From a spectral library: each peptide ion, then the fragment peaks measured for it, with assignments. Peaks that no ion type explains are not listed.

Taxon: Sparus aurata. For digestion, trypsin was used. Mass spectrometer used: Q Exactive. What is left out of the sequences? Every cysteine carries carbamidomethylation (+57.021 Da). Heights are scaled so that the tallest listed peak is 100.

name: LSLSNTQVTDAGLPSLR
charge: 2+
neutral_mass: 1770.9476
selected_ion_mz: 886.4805
productMz: [175.12, 183.11, 201.12, 296.19, 472.28, 642.39, 713.43, 726.37, 828.45, 929.50, 1028.57, 1156.62, 1257.66, 1371.72, 1458.74]
relInt: [53, 38, 29, 24, 89, 28, 53, 38, 36, 100, 75, 51, 25, 18, 19]
label: ["y(1)", "b(2)-H2O", "b(2)", "b(3)-H2O", "y(4)", "y(6)", "y(7)", "b(7)-H2O", "y(8)", "y(9)", "y(10)", "y(11)", "y(12)", "y(13)", "y(14)"]
Match confidence: confident, 99%

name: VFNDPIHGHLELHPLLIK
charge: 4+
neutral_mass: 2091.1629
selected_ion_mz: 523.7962
productMz: [147.11, 183.15, 195.09, 202.08, 211.14, 219.15, 230.08, 234.12, 247.14, 251.15, 260.19, 262.12, 324.23, 348.20, 373.28, 377.14, 469.61, 539.65, 583.41, 635.38, 703.91, 720.47, 808.98, 833.55, 962.59, 1075.68, 1269.76]
relInt: [46, 40, 20, 14, 37, 100, 21, 10, 23, 17, 23, 18, 38, 11, 14, 16, 14, 19, 78, 16, 41, 16, 47, 11, 13, 15, 14]
label: ["y(1)", "int(PI-CO)", "int(HG)", "int(ND-CO)", "int(PI)", "a(2)", "int(ND)", "int(FN-CO)", "b(2)", "int(IH)", "y(2)", "int(FN)", "int(PLL)", "int(PIH)", "y(3)", "int(FND)", "y(12)+++", "y(14)+++", "y(5)", "y(11)++", "y(12)++", "y(6)", "y(14)++", "y(7)", "y(8)", "y(9)", "y(11)"]
Match confidence: confident, 99%